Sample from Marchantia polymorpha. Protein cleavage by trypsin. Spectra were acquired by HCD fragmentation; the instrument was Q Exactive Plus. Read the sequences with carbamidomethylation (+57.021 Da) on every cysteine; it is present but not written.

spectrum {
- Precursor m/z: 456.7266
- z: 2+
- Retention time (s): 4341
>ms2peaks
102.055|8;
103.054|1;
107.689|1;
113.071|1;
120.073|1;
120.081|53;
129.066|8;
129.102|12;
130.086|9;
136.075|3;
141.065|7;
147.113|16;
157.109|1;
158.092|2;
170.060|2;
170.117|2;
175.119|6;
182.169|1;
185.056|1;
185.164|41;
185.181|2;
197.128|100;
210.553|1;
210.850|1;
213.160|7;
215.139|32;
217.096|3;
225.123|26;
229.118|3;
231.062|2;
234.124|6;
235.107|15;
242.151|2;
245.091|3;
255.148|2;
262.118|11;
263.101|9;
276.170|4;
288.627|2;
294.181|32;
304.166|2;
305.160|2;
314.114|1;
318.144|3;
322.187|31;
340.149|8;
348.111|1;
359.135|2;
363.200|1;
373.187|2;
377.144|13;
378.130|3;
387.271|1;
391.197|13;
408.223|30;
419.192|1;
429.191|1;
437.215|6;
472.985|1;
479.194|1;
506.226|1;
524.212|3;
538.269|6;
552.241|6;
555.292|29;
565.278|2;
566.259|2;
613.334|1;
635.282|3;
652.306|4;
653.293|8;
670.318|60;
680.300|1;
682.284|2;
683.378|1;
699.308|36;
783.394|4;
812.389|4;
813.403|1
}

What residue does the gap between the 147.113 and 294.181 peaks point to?
The interval measures 147.068 and matches phenylalanine (F), residue mass 147.068.

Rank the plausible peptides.
ELDFNFK
Estimated confidence: high, 99%
Other candidates: -

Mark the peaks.
y1+	147.113
y2+	294.181
y3+	408.223
y4+	555.292
y5+	670.318
y1-H2O+	129.102
y1-NH3+	130.086
y2-H2O+	276.170
y3-NH3+	391.197
y4-NH3+	538.269
y5-H2O+	652.306
y5-NH3+	653.293
b2-H2O+	225.123
b3-H2O+	340.149
a1+	102.055
a2+	215.139
internal LD	229.118
internal FN-CO	234.124
internal DF-CO	235.107
internal FN	262.118
internal DF	263.101
internal DFN	377.144
internal DFNF	524.212
F immonium	120.081
Apparently also in the isolation window: VIFDDFR (2+, m/z 456.23): y1+ 175.119, b2+ 213.160, y2+ 322.187, y3+ 437.215, y4+ 552.241, y5+ 699.308, y6+ 812.389